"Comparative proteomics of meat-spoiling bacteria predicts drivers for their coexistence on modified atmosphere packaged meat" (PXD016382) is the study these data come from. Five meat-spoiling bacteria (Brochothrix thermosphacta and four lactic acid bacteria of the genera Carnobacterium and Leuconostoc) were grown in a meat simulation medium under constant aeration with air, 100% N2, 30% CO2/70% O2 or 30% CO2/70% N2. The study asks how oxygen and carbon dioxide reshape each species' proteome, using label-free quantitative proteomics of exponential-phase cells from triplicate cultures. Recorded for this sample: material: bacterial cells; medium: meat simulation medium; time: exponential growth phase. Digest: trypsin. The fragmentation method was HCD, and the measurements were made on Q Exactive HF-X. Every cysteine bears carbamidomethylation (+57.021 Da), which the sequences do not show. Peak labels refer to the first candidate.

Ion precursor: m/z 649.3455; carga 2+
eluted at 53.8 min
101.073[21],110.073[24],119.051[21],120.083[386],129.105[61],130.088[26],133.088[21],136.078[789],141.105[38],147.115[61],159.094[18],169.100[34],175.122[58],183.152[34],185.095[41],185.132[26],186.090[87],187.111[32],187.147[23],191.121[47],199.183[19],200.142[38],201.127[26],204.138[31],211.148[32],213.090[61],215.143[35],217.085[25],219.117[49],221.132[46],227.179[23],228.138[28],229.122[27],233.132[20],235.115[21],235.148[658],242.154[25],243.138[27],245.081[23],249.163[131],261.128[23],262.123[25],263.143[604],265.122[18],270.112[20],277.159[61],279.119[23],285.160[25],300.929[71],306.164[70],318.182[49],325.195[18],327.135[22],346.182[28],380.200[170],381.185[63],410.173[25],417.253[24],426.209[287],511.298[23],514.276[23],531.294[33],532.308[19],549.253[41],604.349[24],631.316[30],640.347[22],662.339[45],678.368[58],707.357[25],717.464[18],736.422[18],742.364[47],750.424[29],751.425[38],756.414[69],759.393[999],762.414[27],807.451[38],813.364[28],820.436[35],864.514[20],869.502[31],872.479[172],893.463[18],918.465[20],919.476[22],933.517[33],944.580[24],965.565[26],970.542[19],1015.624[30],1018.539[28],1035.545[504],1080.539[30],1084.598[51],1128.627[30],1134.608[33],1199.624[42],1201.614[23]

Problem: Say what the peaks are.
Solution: y1 +R = 175.12; y2 +M = 306.16; y4 +NE = 549.25; y5 +L = 662.34; y6 +P = 759.39; y6++ = 380.20; y7 +L = 872.48; y8 +Y = 1035.55; y9 +V = 1134.61; b2 +YV = 263.14; b3 +Y = 426.21; y6-NH3 = 742.36; a2 = 235.15; int. LP-CO = 183.15; int. LN-CO = 200.14; int. LP = 211.15; int. LN = 228.14; int. YL-CO = 249.16; int. YL = 277.16; immonium Y = 136.08

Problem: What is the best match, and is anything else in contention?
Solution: YVYLPLNEMR
Certainty: 99%